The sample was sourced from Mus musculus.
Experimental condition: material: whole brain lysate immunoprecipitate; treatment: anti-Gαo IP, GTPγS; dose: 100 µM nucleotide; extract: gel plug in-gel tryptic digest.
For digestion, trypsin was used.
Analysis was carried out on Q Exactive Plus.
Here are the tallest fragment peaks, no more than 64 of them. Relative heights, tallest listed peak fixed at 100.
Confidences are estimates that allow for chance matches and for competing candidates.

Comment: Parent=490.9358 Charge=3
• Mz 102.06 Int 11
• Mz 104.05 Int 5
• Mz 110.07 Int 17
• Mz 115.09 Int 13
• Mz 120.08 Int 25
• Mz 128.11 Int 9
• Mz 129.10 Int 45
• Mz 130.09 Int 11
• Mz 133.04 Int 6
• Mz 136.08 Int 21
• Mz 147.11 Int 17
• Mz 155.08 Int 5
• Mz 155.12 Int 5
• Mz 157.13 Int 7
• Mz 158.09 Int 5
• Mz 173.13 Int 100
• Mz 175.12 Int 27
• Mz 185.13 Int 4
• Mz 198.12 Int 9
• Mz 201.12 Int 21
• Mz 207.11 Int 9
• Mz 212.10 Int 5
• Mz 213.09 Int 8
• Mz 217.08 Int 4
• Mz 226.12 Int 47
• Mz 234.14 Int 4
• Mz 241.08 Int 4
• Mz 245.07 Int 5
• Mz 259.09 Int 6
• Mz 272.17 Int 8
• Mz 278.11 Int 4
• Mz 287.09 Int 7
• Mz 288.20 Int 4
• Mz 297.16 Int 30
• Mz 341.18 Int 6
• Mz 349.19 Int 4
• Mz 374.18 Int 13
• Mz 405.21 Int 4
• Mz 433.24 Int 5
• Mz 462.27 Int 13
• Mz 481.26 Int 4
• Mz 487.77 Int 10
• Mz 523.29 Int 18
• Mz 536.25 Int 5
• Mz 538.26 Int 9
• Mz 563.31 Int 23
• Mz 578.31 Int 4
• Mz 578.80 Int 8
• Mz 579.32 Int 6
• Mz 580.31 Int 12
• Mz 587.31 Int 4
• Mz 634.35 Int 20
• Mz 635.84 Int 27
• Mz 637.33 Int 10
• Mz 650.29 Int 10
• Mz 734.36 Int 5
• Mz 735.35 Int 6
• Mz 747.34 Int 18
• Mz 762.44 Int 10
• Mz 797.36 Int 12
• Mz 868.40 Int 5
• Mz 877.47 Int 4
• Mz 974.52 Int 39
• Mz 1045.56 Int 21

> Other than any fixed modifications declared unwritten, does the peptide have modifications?
The answer is no.

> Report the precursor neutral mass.
Take the m/z, subtract 1.00728, multiply what remains by 3, and you get 1469.786 Da.

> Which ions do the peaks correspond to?
y1 +R (175.12), y2 +L (288.20), y4 +SS (462.27), y5 +T (563.31), y6 +A (634.35), y7 +K (762.44), y8 +D (877.47), y9 +P (974.52), y9^2 (487.77), y10 +A (1045.56), y10^2 (523.29), y11^2 +Q (587.31), y12^2 +P (635.84), b2 +TV (201.12), y1-17 (158.09), y11-18^2 (578.31), y11-17^2 (578.80), a2 (173.13), internal-PQ-28 (198.12), internal-PD (213.09), internal-PQ (226.12), internal-PQA (297.16), internal-PDK (341.18), internal-PQAPDK (637.33)

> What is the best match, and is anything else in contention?
1. TVPQAPDKATSSLR [99%]
Probably co-isolated: FSPNMTER/2 at m/z 491.23, with y3 (405.21), y4 (536.25), y5 (650.29), y6 (747.34)